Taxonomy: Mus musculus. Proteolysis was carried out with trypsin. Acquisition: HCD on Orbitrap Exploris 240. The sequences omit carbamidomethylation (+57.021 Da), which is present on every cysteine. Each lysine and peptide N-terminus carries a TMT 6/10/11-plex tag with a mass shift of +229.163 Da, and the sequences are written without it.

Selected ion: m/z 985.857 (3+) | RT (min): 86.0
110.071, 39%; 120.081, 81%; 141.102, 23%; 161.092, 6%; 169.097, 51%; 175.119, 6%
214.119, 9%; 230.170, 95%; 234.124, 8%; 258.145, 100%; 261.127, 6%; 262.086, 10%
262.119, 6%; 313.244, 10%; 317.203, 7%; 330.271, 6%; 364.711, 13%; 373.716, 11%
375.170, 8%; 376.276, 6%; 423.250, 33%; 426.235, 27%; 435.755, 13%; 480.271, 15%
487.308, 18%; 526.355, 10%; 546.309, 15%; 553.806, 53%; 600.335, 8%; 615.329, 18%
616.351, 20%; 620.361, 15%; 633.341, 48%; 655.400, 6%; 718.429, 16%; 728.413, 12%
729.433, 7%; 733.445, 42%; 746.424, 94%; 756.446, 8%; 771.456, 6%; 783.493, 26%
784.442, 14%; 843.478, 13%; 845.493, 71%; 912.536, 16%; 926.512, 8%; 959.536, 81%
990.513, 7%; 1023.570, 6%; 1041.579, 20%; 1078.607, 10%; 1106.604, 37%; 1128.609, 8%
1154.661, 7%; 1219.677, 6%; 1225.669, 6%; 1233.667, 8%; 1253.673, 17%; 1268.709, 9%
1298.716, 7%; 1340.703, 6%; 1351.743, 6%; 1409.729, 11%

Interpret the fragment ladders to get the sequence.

The precursor is at m/z 985.857, its charge is 3+, and its neutral mass is 2954.549 Da.

Start at 19.018 (water plus a proton) and follow the y series from the C-terminus:
y2 161.092: +142.074 = tentatively A + A
y3 258.145: +97.053 = P
y5 426.235: +168.090 = possibly A + P
y6 783.493: +357.258 = K(+229.16)
y7 912.536: +129.043 = E
y8 1041.579: +129.043 = E
y9 1154.661: +113.082 = L/I
y10 1268.709: +114.048 = N
From the last y ion to the intact peptide (MH+): 1686.85 = residues not identified by this step

The b series is read from the N-terminus and starts from a proton (1.007):
b1 317.203: +316.196 = S with the terminal +229.16
b? 546.309: +229.106 = possibly Q + T
b? 633.341: +87.032 = S
b? 746.424: +113.083 = L/I
b? 845.493: +99.069 = V
b? 959.536: +114.043 = N
b? 1106.604: +147.068 = F
b? 1253.673: +147.069 = F
b? 1340.703: +87.030 = S

From b 1340.703, y 1268.709 and the neutral mass: 347.15 = residues not identified by this step

These steps get as far as S[gap 229.106]SLVNFFS[gap 347.15]NLEEK[gap 168.090]P[gap 142.074], leaving the gaps open. Any L could be I.

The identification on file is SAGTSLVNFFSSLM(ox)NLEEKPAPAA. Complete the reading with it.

229.106 = AGT (calculated 229.106)
347.15 = SLM(ox) (calculated 347.151)
168.090 = PA (calculated 168.090)
142.074 = AA (calculated 142.074)
Its calculated mass is 2954.547 Da, and the precursor gives 2954.549.

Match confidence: 99%
Fragment assignments: 258.15 is y3, 230.17 is intact tag, 746.42 is b6, 120.08 is imm. F, 959.54 is b8, 845.49 is b7, 169.10 is internal PA, 633.34 is b5, 1106.60 is b9, 426.24 is y5, 783.49 is y6, 141.10 is internal PA-CO, 616.35 is internal EEK, 1041.58 is y8, 615.33 is b5-H2O, 487.31 is internal EK, 1253.67 is b10, 718.43 is a6, 912.54 is y7, 546.31 is b4, 728.41 is b6-H2O, 1409.73 is b12-H2O, 1078.61 is a9, 262.09 is internal M(ox)N, 526.36 is internal KPA, 1268.71 is y10, 214.12 is internal VN, 234.12 is internal NF-CO, 375.17 is internal LM(ox)N, 729.43 is internal LEEK, 1154.66 is y9, 317.20 is b1, 1340.70 is b11, 262.12 is internal NF, 1351.74 is y11-CH4SO, 1023.57 is y8-H2O, 261.13 is internal LM(ox), 655.40 is internal EKPA, 161.09 is y2